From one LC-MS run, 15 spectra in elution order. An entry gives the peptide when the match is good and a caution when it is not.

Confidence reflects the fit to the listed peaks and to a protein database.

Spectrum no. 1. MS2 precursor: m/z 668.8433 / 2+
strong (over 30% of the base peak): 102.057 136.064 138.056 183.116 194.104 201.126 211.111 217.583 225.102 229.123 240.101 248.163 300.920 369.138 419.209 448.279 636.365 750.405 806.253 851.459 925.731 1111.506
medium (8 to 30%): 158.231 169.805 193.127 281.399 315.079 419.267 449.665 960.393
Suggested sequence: EVEQTNSTTVTK
ID confidence: 90%
Peak identities:
a2	201.13
y8	851.46
b2-H2O	211.11
y2	248.16
y7	750.41
y6	636.37
a1	102.06
y4	448.28
b2	229.12

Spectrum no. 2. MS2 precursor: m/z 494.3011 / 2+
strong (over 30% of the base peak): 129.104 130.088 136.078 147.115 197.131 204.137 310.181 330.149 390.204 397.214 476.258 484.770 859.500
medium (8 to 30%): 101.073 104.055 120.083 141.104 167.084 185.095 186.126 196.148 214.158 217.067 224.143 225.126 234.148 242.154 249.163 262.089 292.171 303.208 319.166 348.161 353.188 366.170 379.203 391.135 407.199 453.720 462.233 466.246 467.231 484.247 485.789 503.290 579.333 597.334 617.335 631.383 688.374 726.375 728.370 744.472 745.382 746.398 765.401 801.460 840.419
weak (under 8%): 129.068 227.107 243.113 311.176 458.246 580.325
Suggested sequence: KDINTLGVK
ID confidence: 90%
Peak identities:
y1-H2O	129.10
y1	147.12
y8	859.50
y1-NH3	130.09
precursor-NH3++	485.79
y7	744.47
y3	303.21
y6	631.38
b2-NH3	227.11
Further peaks fit a co-eluting peptide: M(+15.99)NELSYSK (2+, m/z 494.23): y2 234.15, b2 262.09, b3 391.14, y3 397.21, y4 484.25, y5 597.33, y6 726.38, y7 840.42

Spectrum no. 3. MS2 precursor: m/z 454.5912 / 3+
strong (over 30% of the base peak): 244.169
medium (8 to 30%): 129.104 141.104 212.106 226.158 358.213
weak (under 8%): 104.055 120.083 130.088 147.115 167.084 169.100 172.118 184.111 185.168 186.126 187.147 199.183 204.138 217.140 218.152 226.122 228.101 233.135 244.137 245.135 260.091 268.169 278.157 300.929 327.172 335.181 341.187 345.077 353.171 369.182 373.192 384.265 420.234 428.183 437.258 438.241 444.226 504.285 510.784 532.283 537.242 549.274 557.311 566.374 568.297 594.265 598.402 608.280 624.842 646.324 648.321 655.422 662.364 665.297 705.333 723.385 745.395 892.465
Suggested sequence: IIDKFVNGEQAK
ID confidence: 90%
Peak identities:
y1-H2O	129.10
a2	199.18
y1	147.12
y8	892.47
y7	745.40
y6	646.32
y9++	510.78
y10++	568.30
y1-NH3	130.09
y5	532.28
y11++	624.84
F immonium	120.08
y2	218.15

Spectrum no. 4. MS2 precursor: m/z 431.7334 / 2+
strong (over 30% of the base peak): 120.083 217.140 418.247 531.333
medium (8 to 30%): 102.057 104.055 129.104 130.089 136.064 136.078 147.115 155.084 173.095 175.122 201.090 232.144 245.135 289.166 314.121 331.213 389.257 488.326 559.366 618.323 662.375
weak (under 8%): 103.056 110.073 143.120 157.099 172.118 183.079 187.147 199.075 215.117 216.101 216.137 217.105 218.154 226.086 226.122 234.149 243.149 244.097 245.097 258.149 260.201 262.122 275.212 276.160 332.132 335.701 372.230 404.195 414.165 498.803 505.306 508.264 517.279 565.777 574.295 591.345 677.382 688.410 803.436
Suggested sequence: EAMLSVGR
ID confidence: 99%
Peak identities:
y4	418.25
y5	531.33
M immonium	104.06
y6	662.38
b2	201.09
a2	173.10
a1	102.06
y3	331.21
b3-H2O	314.12
y2	232.14
y1	175.12
b2-H2O	183.08
y2-NH3	215.12
b3	332.13

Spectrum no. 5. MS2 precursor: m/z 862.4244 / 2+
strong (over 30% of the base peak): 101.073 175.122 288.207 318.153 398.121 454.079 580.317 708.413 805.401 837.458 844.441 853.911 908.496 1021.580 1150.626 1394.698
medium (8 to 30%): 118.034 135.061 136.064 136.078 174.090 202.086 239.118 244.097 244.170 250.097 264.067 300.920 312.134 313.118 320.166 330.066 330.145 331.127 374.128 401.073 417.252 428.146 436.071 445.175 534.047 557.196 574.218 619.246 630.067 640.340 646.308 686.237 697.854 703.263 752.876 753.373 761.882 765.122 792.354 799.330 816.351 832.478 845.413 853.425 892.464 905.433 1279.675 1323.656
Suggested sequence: NSQDEEIAEKYELR
ID confidence: 99%
Peak identities:
y7	908.50
precursor-NH3++	853.91
y2	288.21
y8	1021.58
y4	580.32
Q immonium	101.07
y9	1150.63
y11	1394.70
y5	708.41
y6	837.46
y1	175.12
y13++	805.40
y10	1279.68
y12++	761.88
b3	330.15
b4	445.18
y12-NH3++	753.37
y3	417.25
b6	703.26
b2	202.09
precursor-H2O++	853.43
internal QD	244.10
a2	174.09
Y immonium	136.08
b5	574.22
b3-H2O	312.13
y10++	640.34
b6-NH3	686.24
y11++	697.85
b4-NH3	428.15
b3-NH3	313.12
internal SQD	331.13
internal DEE	374.13
b5-NH3	557.20
b7	816.35
y12-H2O++	752.88

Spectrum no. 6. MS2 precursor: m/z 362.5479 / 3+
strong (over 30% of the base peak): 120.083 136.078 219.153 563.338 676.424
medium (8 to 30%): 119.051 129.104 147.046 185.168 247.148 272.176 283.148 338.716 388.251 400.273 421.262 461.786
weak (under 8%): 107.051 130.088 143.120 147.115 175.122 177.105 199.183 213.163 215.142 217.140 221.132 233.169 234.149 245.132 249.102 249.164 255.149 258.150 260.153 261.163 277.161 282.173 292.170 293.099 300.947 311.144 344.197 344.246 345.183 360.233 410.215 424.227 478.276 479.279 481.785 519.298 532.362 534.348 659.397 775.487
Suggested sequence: YFVLYKPR
ID confidence: 99%
Peak identities:
Y immonium	136.08
F immonium	120.08
y5	676.42
y4	563.34
internal FV-CO	219.15
y5++	338.72
y2	272.18
internal FV	247.15
y3	400.27
a2	283.15
y6++	388.25
internal VL-CO	185.17
y7++	461.79
y1	175.12
b2	311.14
internal LY-CO	249.16
y4++	282.17
internal VL	213.16
y2-NH3	255.15
y6	775.49
b3	410.22
internal FVL	360.23
internal YK	292.17
y5-NH3	659.40
internal LY	277.16

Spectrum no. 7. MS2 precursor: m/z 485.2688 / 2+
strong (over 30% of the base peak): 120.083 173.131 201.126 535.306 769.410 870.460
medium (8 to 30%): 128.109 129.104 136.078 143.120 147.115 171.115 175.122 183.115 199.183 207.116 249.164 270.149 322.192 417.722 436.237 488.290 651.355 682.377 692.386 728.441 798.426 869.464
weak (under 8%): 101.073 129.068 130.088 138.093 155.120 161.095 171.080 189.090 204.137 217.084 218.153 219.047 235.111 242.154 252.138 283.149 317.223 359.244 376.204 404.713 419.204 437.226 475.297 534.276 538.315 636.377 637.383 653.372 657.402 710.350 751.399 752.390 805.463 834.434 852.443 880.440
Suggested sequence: VTSFVNFR
ID confidence: 99%
Peak identities:
y6	769.41
a2	173.13
y7	870.46
b2	201.13
y4	535.31
F immonium	120.08
y5	682.38
y2	322.19
y3	436.24
y1	175.12
b2-H2O	183.12
internal SF-CO	207.12
b3-H2O	270.15
internal TS	189.09
internal SF	235.11
internal TS-H2O	171.08
internal TS-CO	161.10
y7-H2O	852.44
y6-H2O++	376.20
y6-H2O	751.40
y6-NH3	752.39

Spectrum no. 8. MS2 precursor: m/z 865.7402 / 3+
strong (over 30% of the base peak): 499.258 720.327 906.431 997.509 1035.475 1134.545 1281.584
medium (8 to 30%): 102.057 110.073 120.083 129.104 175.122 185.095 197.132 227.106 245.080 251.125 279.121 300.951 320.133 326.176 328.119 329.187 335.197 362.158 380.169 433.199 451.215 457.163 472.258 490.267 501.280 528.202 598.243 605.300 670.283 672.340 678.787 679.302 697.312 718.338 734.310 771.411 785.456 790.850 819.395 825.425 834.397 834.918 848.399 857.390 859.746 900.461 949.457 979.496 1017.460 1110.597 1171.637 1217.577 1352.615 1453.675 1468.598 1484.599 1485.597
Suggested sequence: QTDEATMAHWNAELPEVAEHTSK
ID confidence: 90%
Peak identities:
y9	997.51
y9++	499.26
y6	672.34
b13-H2O++	734.31
y7	771.41
b4-NH3	457.16
y10	1110.60
precursor-H2O+++	859.75
y4	472.26
E immonium	102.06
b12-NH3++	670.28
b5-NH3	528.20
H immonium	110.07
y1-H2O	129.10
y8	900.46
b14-H2O++	790.85
y9-H2O	979.50
b3-NH3	328.12
b13-NH3	1468.60
y3	335.20
internal PEV	326.18
Further peaks fit a co-eluting peptide: MFTAM(+15.99)VESVDDDVTR (2+, m/z 866.40): y1 175.12, b2 279.12, b3 380.17, y4 490.27, b5 598.24, y5 605.30, b6 697.31, y6 720.33, y7 819.40, y8 906.43, y9 1035.48, y10 1134.55, y11 1281.58, y12 1352.62, y13 1453.68

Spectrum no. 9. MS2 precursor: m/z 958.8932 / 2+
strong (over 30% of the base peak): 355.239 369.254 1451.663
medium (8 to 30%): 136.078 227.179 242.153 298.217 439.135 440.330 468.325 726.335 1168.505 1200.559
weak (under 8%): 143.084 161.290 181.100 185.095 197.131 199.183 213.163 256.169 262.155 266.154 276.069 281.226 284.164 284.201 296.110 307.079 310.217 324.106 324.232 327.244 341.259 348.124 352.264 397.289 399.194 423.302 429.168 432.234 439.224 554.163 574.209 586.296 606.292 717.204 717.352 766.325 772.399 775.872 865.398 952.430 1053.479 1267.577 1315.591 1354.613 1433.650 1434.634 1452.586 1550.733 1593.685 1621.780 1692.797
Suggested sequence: YC(+57.02)DYDPDTDSVFYEK
ID confidence: 90%
Peak identities:
y10	1200.56
b3	439.14
Y immonium	136.08
b2	324.11
y4	586.30
y11	1315.59
y13	1593.69
a2	296.11
y6	772.40
y3	439.22

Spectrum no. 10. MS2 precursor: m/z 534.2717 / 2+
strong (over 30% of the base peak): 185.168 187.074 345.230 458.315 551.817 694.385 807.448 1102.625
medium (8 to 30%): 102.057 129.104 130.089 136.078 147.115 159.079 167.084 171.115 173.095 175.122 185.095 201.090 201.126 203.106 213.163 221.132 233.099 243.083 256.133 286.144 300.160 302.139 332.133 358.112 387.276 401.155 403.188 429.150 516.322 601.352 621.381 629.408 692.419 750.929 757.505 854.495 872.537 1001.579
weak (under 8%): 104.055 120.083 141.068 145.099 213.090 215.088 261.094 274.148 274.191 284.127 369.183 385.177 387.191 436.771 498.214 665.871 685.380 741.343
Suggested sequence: EMDAYIGLR
ID confidence: 99%
Peak identities:
y4	458.32
y3	345.23
y7	807.45
y5	621.38
y1	175.12
b3-H2O	358.11
a2	233.10
Y immonium	136.08
y6	692.42
b4-H2O	429.15
b2-H2O	243.08
a1	102.06
b2	261.09
M immonium	104.06
Further peaks fit a co-eluting peptide: VLGEVTEDKLEIVR (3+, m/z 533.98): b2 213.16, y2 274.19, y3 387.28, y4 516.32, y5 629.41, y6 757.51, y7 872.54, y8 1001.58, y9 1102.63

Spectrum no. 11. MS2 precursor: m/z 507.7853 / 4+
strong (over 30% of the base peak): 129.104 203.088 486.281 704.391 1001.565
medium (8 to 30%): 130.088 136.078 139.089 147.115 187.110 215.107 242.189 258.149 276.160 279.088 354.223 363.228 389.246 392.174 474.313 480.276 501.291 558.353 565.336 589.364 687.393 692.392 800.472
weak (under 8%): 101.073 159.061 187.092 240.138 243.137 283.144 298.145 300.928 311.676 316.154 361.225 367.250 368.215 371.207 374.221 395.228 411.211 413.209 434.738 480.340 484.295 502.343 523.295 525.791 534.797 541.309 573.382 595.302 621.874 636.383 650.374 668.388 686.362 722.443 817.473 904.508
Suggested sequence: RVDIPSYQVDPGQVISVR
ID confidence: 90%
Peak identities:
Y immonium	136.08
y4	474.31
b4	484.30
y3	361.23
b6	668.39
y5	573.38
Q immonium	101.07
b3	371.21
b6-H2O	650.37
Further peaks fit a co-eluting peptide: MM(+15.99)IKPSIDSLLEK (3+, m/z 507.61): y1 147.12, y2 276.16, b2 279.09, y3 389.25, b3 392.17, y5 589.36, y6 704.39, y8 904.51, y9 1001.57

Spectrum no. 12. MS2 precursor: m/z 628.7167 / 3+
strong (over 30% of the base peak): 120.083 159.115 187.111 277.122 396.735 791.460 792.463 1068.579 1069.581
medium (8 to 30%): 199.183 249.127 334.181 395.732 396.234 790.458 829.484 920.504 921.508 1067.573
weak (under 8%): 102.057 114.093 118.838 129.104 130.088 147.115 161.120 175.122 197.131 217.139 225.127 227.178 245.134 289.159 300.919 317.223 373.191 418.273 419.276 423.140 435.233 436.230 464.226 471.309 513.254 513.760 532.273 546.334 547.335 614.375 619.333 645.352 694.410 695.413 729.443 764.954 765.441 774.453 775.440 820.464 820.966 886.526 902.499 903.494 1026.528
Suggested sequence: LIEAYQRPVIVLSINR
ID confidence: 90%
Peak identities:
y14++	829.48
a2	199.18
y13++	764.95
E immonium	102.06
b2	227.18
y12++	729.44
y1	175.12
y14-NH3++	820.97

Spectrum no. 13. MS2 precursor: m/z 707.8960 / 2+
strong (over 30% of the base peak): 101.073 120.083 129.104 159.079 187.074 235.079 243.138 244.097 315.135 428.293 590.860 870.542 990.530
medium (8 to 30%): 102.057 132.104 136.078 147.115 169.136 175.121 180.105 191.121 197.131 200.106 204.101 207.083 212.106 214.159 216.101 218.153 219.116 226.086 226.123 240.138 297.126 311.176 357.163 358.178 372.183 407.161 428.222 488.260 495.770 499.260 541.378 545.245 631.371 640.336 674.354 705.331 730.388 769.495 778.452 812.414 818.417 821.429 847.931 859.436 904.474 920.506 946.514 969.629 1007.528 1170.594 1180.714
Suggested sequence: M(+15.99)SPNVTDIIPIAK
ID confidence: 99%
Peak identities:
y4	428.29
y1-H2O	129.10
y8	870.54
y11++	590.86
b2	235.08
a2	207.08
y11	1180.71
internal PNV	311.18
y7	769.50
y2	218.15
internal PNVTDI	640.34
y1	147.12
y5	541.38
b5	545.25
Further peaks fit a co-eluting peptide: DAQIAFEKNDPDFKLEEI (3+, m/z 708.03): y1 132.10, b2 187.07, b3 315.14, b4 428.22, b5 499.26, y6 778.45, y8 990.53

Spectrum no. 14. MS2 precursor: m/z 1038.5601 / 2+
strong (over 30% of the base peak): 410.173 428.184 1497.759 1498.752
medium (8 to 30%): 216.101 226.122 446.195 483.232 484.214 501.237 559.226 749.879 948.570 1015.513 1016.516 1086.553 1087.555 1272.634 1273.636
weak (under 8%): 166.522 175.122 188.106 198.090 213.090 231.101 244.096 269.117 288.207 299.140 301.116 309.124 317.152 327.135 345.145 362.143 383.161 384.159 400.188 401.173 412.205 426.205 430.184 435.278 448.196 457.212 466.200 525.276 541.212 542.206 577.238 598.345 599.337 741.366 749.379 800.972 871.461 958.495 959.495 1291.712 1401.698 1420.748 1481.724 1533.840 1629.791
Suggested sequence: ENLSVLEEANAYQLLIEK
ID confidence: 60%
Peak identities:
a2	216.10
b2	244.10
y13	1533.84
y12	1420.75
b5-H2O	525.28
b4-H2O	426.21
y11	1291.71

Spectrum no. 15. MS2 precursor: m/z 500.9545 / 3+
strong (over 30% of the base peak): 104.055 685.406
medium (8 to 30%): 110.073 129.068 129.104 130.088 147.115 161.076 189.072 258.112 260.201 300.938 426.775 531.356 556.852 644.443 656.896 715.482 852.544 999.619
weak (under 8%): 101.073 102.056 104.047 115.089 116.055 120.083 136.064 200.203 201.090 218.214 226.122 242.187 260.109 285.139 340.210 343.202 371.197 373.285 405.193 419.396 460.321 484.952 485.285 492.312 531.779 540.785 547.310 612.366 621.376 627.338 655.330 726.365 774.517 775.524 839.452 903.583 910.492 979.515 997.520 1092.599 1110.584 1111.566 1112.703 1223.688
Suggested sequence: MGAEIFHALASILK
ID confidence: 99%
Peak identities:
M immonium	104.06
y13++	685.41
y1	147.12
internal GAE	258.11
b2	189.07
y7	715.48
y8	852.54
y2	260.20
y9	999.62
y1-H2O	129.10
y1-NH3	130.09
y8++	426.78
H immonium	110.07
y6	644.44
internal GA	129.07
y12++	656.90
y10++	556.85
a2	161.08
y5	531.36
internal GAEI	371.20
y11++	621.38
internal ALAS	343.20
internal GA-CO	101.07
b3	260.11
F immonium	120.08
y4	460.32
internal FH	285.14
internal AE	201.09
y11-H2O++	612.37
y10	1112.70
y3	373.29
E immonium	102.06

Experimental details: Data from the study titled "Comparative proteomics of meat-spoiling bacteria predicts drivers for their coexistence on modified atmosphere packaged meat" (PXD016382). Peptides were generated by digestion with trypsin. Instrument used: Q Exactive HF-X. Fragmentation used: HCD.